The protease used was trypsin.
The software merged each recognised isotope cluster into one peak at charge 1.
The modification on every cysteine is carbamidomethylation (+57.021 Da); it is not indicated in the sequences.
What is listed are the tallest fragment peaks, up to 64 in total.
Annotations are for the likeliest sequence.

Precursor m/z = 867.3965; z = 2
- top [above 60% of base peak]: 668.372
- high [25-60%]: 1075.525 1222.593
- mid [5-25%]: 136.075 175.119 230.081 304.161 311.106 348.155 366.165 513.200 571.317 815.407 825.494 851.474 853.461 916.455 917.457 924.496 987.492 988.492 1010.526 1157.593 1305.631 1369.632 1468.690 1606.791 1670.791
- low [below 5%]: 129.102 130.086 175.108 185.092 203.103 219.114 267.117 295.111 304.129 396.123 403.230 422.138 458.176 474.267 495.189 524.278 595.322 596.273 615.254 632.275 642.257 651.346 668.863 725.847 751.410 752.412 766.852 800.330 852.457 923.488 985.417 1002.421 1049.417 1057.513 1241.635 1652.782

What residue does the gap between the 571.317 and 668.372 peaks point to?
gap=97.055; residue=proline (P); residue mass=97.053

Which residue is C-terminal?
R (arginine).

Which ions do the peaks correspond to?
175.119 is y1; 304.161 is y2; 403.230 is y3; 474.267 is y4; 571.317 is y5; 668.372 is y6; 815.407 is y7; 916.455 is y8; 987.492 is y9; 203.103 is b2; 366.165 is b3; 513.200 is b4; 651.346 is y6-NH3; 751.410 is y7-CH4SO; 852.457 is y8-CH4SO; 923.488 is y9-CH4SO; 1010.526 is y10-CH4SO; 1157.593 is y11-CH4SO; 185.092 is b2-H2O; 348.155 is b3-H2O; 495.189 is b4-H2O; 596.273 is b5-CH4SO; 642.257 is b5-H2O; 800.330 is b7-H2O; 1002.421 is b9-CH4SO; 175.108 is a2; 267.117 is internal M[+15.9949]F-CO; 295.111 is internal M[+15.9949]F; 311.106 is internal YM[+15.9949]; 458.176 is internal YM[+15.9949]F; 136.075 is Y immonium

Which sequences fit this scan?
TTYM[+15.9949]FSATM[+15.9949]PPAVER (0.99)

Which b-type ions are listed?
b2, b3 and b4.

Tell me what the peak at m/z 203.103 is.
Peak at m/z 203.103, assigned b2: the first 2 residues (TT), charge 1+.

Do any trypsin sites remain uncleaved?
No missed cleavages.